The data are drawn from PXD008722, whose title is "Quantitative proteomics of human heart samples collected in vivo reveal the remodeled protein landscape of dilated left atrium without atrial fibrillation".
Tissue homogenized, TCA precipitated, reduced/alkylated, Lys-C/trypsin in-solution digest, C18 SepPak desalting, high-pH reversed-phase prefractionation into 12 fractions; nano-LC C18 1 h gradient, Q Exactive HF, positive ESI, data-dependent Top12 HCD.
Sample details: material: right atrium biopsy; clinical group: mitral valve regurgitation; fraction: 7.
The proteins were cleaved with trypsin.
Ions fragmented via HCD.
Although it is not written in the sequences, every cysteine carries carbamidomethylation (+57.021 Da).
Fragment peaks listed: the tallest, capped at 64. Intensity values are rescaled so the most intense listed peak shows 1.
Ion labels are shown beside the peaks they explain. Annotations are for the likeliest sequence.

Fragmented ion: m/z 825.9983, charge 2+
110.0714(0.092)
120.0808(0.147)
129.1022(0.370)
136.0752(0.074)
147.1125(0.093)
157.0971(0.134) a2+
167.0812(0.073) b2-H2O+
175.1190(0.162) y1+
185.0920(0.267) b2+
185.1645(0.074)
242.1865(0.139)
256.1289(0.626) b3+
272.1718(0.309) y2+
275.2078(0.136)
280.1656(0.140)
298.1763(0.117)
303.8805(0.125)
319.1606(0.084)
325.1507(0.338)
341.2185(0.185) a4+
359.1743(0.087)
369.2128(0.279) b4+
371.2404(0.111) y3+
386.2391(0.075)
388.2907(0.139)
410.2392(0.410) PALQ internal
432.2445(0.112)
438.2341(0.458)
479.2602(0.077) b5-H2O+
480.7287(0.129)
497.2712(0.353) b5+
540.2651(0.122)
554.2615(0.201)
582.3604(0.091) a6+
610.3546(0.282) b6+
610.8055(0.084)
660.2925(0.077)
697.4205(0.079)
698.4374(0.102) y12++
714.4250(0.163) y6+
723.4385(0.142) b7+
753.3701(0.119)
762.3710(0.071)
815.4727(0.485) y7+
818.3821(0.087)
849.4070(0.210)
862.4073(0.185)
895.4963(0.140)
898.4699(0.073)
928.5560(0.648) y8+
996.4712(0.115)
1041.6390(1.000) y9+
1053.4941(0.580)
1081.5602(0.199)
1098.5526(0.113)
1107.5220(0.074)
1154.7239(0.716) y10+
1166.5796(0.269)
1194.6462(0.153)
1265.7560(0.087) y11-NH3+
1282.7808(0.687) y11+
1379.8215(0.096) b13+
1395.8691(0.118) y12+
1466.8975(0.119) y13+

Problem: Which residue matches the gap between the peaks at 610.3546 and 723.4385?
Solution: The residue matching the gap of 113.0839 is leucine or isoleucine (L/I), residue mass 113.0841.

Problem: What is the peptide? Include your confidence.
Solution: SPALQILLTNTKVPR [0.99]
Likely interfering peptide: ADPSLLGFSVNASSER [z=2] - y7+ 762.3710, y8+ 849.4070, y9+ 996.4712, y10+ 1053.4941, y11+ 1166.5796